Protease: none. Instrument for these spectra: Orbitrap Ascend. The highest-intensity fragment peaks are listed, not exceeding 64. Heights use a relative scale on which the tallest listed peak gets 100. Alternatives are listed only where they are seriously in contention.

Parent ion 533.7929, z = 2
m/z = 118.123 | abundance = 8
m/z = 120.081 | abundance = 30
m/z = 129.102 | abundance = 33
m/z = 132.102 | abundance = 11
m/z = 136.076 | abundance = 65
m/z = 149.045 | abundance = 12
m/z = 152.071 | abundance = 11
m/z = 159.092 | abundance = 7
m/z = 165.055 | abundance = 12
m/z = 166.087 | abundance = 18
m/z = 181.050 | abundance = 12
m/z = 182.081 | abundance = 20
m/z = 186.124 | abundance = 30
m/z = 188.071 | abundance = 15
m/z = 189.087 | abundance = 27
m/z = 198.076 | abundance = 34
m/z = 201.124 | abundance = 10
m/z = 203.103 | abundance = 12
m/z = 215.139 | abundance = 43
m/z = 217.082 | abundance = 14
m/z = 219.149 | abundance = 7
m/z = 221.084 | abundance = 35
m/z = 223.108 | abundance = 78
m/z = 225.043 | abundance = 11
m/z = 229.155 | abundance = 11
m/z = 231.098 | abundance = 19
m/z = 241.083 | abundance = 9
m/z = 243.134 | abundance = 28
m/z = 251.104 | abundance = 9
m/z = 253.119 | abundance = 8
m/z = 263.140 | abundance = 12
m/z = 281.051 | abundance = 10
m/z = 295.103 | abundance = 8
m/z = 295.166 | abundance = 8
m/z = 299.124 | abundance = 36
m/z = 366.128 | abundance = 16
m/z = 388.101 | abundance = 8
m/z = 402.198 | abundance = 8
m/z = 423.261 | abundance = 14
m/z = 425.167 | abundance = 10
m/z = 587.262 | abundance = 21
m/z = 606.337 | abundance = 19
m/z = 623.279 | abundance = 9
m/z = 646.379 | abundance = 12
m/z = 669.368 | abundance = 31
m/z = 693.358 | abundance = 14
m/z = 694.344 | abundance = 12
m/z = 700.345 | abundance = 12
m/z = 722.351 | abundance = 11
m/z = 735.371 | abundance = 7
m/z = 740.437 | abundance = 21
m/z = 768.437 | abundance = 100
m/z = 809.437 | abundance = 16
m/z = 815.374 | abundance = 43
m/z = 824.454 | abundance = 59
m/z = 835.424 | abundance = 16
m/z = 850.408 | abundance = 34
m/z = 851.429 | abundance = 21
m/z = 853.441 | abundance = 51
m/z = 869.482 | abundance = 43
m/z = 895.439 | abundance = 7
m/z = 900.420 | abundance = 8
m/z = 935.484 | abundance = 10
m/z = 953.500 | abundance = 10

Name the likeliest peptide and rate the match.
LESSQVKYL
Estimated probability: 99%

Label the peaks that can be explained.
132.102 is y_1; 136.076 is immonium Y; 215.139 is a_2; 243.134 is b_2; 295.166 is y_2; 423.261 is y_3; 824.454 is y_7; 935.484 is b_8; 953.500 is y_8
Apparently also in the isolation window: SYDLGM[Oxidation]NHL, charge 2, m/z 533.24; its peaks: 251.104 is b_2; 366.128 is b_3; 587.262 is y_5; 700.345 is y_6; 815.374 is y_7